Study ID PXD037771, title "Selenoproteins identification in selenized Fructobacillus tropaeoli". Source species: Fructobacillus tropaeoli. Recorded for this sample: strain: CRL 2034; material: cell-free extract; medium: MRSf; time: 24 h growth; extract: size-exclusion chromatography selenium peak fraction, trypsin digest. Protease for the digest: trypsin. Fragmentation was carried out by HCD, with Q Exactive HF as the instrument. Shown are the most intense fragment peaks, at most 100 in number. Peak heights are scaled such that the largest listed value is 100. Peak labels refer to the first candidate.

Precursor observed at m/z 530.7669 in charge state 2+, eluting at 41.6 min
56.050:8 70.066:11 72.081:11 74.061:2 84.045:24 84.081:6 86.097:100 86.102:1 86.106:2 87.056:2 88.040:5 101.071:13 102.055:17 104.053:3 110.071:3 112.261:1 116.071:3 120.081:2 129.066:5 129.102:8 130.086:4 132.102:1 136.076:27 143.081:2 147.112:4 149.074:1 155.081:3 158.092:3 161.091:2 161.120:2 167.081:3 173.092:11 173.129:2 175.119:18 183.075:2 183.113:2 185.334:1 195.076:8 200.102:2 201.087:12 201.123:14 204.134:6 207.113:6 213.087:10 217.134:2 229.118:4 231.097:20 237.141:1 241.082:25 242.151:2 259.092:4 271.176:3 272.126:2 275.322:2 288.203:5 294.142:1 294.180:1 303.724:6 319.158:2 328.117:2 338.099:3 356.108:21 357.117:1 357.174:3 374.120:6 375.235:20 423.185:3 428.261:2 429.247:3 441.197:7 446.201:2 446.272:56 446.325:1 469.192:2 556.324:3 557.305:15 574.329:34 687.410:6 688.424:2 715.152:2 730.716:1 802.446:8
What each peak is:
175.119 y1+ +R
288.203 y2+ +L
375.235 y3+ +S
446.272 y4+ +A
574.329 y5+ +Q
687.410 y6+ +L
802.446 y7+ +D
259.092 b2+ +EE
374.120 b3+ +D
158.092 y1-NH3+
271.176 y2-NH3+
428.261 y4-H2O+
429.247 y4-NH3+
556.324 y5-H2O+
557.305 y5-NH3+
241.082 b2-H2O+
356.108 b3-H2O+
469.192 b4-H2O+
102.055 a1+
231.097 a2+
173.129 internal SL-CO
183.113 internal SL-H2O
200.102 internal QA
201.123 internal SL
229.118 internal DL
242.151 internal LQ
357.174 internal DLQ
84.045 imm. E-H2O
86.097 imm. L/I
88.040 imm. D
101.071 imm. Q
Possible sequences:
1. EEDLQASLR (0.99)
Elemental formula: C43H73N13O18 | Explained intensity: 67% | Cleavages seen: 7 of 8 | Source protein: Signal recognition particle protein (ffh, A0ABN9YNE9) | Neutral mass: 1059.519 Da